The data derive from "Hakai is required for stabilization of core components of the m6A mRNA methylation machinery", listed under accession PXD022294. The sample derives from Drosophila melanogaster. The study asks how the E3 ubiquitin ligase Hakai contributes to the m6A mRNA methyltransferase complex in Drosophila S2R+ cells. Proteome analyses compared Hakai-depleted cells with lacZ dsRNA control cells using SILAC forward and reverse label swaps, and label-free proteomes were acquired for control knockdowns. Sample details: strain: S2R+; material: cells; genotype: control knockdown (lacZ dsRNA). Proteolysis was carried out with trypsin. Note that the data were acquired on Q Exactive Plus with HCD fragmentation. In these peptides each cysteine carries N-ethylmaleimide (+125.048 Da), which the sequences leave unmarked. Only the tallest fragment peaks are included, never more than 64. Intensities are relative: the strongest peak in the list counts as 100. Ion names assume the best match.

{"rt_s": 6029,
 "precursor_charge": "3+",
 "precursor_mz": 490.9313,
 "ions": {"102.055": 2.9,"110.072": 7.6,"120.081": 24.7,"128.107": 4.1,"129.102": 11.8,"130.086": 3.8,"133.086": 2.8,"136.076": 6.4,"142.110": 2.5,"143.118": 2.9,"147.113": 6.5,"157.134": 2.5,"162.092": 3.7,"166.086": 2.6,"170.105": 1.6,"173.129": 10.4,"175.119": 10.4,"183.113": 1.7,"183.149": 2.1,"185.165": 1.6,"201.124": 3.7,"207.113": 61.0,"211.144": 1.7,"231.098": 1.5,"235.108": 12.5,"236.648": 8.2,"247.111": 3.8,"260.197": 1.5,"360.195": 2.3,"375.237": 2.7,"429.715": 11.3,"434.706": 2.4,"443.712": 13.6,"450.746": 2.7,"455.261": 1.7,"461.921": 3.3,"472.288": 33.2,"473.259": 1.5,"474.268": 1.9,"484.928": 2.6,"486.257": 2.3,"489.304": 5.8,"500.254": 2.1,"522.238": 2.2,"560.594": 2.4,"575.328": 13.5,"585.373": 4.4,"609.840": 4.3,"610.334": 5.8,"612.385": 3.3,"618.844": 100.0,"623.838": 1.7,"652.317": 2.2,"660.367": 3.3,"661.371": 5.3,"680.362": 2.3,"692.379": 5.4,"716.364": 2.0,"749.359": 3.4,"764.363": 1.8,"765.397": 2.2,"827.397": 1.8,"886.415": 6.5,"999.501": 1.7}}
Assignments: y(1) at 175.119; y(3) at 375.237; y(4) at 472.288; y(4)(2+) at 236.648; y(5) at 585.373; y(8)(2+) at 489.304; y(10)(2+) at 575.328; y(11)(2+) at 618.844; y(12)(2+) at 692.379; y(12)(3+) at 461.921; b(2) at 235.108; b(7) at 749.359; b(8) at 886.415; b(8)(2+) at 443.712; b(9) at 999.501; b(9)(2+) at 500.254; y(4)-17 at 455.261; y(11)-18(2+) at 609.840; y(11)-17(2+) at 610.334; b(8)-18(2+) at 434.706; a(2) at 207.113; p-18(3+) at 484.928; internal-LS-28 at 173.129; internal-LS-18 at 183.113; internal-LP-28 at 183.149; internal-LS at 201.124; internal-LP at 211.144; Imm-H at 110.072; Imm-F at 120.081
First choice: SFSGDRVHLPLSR 0.99
Modified residues: none
Formula: C64H103N21O19
Error: -1.2 ppm
Source protein: Probable ubiquitin carboxyl-terminal hydrolase FAF (faf, P55824)
Protein positions: 961-973
Protein's organism: Drosophila melanogaster
Residues the ladder does not order: G4-D5, R6-V7, L11-S12